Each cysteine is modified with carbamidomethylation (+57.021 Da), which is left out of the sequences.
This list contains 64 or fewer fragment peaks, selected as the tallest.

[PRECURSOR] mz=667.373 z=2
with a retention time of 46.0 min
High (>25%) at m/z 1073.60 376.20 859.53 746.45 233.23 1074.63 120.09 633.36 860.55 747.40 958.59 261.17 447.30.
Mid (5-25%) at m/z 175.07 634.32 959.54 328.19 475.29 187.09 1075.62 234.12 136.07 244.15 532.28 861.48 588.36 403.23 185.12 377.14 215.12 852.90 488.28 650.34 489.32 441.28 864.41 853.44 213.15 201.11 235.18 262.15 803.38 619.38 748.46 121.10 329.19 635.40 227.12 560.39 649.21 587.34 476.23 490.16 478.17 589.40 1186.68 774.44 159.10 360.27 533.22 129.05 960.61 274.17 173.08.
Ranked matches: {"FLDVLITEIDR": 0.99}
Intensity explained: 69%
Source protein: Transposase (Nmar_0904, A9A289)
Position in protein: 43-53
Species: Nitrosopumilus maritimus
Neutral mass: 1332.731 Da
Labelled peaks: 175.07 y1; 403.23 y3; 532.28 y4; 633.36 y5; 746.45 y6; 859.53 y7; 958.59 y8; 1073.60 y9; 1186.68 y10; 261.17 b2; 376.20 b3; 475.29 b4; 588.36 b5; 244.15 b2-NH3; 233.23 a2; 447.30 a4; 560.39 a5; 774.44 a7; 377.14 b3 13C; 476.23 b4 13C; 533.22 y4 13C; 634.32 y5 13C; 747.40 y6 13C; 860.55 y7 13C; 959.54 y8 13C; 1074.63 y9 13C

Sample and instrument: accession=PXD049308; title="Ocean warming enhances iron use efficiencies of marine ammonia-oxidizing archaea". This sample is of Nitrosopumilus maritimus SCM1 origin. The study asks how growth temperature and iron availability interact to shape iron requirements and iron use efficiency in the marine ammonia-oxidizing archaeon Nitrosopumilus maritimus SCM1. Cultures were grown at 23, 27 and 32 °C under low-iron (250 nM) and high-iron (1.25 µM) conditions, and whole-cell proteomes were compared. Sample conditions: strain: SCM1; material: whole cells; medium: trace metal clean medium with 1 mM ammonia. Digestion protease: trypsin. Data were collected on Orbitrap Fusion. Fragment m/z values are accurate only to about 0.5.